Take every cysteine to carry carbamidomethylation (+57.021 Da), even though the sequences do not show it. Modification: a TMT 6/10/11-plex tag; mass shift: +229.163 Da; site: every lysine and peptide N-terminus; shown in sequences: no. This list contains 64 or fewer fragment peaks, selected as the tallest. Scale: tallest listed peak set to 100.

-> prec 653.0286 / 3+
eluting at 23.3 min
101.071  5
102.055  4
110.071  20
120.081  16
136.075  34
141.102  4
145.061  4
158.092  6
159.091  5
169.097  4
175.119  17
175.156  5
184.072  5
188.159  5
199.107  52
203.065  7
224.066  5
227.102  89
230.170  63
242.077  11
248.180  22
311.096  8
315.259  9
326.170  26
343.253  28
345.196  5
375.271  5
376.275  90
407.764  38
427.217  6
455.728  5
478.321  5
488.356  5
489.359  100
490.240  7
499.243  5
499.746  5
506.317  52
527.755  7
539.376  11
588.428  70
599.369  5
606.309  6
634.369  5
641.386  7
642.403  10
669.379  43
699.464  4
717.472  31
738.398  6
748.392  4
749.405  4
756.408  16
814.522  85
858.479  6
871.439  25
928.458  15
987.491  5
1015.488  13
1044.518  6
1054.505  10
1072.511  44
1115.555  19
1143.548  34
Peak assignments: 102.055 (immonium E), 136.075 (immonium Y), 141.102 (internal AP-CO), 145.061 (internal GS), 169.097 (internal AP), 199.107 (internal PE-CO), 203.065 (internal SD), 227.102 (internal PE), 230.170 (tag ion), 315.259 (a1), 326.170 (internal PEV), 343.253 (b1), 376.275 (y1), 407.764 (y5 2+), 478.321 (a2), 489.359 (y2), 506.317 (b2), 588.428 (y3), 641.386 (a3), 669.379 (b3), 699.464 (y4-H2O), 717.472 (y4), 738.398 (b4-H2O), 756.408 (b4), 814.522 (y5), 871.439 (b5), 928.458 (b6), 987.491 (a7), 1015.488 (b7), 1044.518 (a8), 1054.505 (b8-H2O), 1072.511 (b8), 1115.555 (a9), 1143.548 (b9)
Rank 1: LYYSDGSGAPEVLK - 99%
Elemental formula: C84[13C]8H143N17[15N]2O27
Calculated mass: 1956.0610 Da
Backbone bonds with an ion: 13 of 13
Precursor neutral mass: 1956.064 Da
Order taken from the database: none

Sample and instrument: The sample originates from Qipengyuania flava. The sample: strain: 21-3; genome: CP032228; material: cells; genotype: wild type; medium: 2216E marine broth in artificial seawater. Protease: trypsin. The peptide ions were fragmented by HCD; the mass spectrometer was Q Exactive Plus.